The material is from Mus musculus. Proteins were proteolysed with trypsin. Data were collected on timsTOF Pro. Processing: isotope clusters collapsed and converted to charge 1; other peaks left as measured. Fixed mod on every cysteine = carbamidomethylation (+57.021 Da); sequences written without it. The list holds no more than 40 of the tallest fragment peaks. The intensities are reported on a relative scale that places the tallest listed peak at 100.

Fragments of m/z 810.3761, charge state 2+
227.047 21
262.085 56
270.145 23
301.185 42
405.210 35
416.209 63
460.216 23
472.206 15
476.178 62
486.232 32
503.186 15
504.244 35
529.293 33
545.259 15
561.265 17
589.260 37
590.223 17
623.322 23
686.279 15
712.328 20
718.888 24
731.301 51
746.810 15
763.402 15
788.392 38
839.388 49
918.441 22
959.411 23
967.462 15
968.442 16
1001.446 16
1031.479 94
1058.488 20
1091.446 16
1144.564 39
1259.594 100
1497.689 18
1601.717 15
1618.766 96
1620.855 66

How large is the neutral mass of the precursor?
Result 1618.738 Da; calc: (m/z − 1.00728) × 2.

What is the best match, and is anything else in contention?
{"TCVDINECVLDPGK": "99%"}

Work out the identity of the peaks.
- b2, 262.085
- y3, 301.185
- y4, 416.209
- b4, 476.178
- internal NECV, 503.186
- y5, 529.293
- a5, 561.265
- b5, 589.260
- b6-NH3, 686.279
- y7, 788.392
- y9, 1031.479
- b9, 1091.446
- y10, 1144.564
- y11, 1259.594

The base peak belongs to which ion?
It is y11 at m/z 1259.594: the last 11 residues (DINECVLDPGK), charge 1+.

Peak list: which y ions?
y3, y4, y5, y7, y9, y10 and y11.

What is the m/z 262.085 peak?
m/z 262.085 is b2: the first 2 residues (TC), charge 1+.